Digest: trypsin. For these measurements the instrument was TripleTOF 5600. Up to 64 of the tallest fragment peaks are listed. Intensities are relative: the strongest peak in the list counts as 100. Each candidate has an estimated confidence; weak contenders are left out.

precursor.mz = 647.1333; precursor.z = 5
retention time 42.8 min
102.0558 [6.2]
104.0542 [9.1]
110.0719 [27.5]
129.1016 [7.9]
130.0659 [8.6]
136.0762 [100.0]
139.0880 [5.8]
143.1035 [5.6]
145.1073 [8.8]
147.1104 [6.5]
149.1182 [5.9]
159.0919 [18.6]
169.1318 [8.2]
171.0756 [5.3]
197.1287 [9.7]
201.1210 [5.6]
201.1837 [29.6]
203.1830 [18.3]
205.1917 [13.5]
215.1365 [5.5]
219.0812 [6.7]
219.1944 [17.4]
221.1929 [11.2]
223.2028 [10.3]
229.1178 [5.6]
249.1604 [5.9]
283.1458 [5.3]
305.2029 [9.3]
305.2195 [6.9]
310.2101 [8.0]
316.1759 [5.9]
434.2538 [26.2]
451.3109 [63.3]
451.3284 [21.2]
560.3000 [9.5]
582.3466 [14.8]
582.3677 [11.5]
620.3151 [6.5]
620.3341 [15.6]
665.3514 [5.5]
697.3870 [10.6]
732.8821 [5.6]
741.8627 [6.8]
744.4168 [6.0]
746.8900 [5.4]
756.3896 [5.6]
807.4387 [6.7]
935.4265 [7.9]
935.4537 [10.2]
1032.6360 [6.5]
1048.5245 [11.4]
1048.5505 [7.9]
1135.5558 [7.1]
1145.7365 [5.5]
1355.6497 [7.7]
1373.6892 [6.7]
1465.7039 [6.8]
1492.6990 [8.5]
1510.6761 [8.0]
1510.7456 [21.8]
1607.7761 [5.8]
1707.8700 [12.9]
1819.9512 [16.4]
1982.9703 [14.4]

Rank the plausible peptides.
(+304.21)-EWWELSHTHPVLYLFYEDMK(+304.21)
Probability: 0.99

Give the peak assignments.
* 451.3109 = y1
* 582.3677 = y2
* 697.3870 = y3
* 434.2538 = b1
* 620.3341 = b2
* 935.4537 = b4
* 1048.5505 = b5
* 1135.5558 = b6
* 1373.6892 = b8
* 1510.7456 = b9
* 1607.7761 = b10
* 1819.9512 = b12
* 1982.9703 = b13
* 1355.6497 = b8-H2O
* 1492.6990 = b9-H2O
* 169.1318 = internal PV-CO
* 197.1287 = internal PV
* 310.2101 = internal PVL
* 102.0558 = E immonium
* 104.0542 = M immonium
* 110.0719 = H immonium
* 136.0762 = Y immonium
* 159.0919 = W immonium

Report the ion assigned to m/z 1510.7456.
m/z 1510.7456 is due to b9, that is, the first 9 residues (EWWELSHTH), charge 1+.

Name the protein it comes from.
Sulfotransferase (LOC101088902, A0ABI7ZWZ8), residues 178 to 197.

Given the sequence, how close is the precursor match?
The deviation from the calculated m/z of 647.1345 is -1.8 ppm.

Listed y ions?
y1, y2 and y3.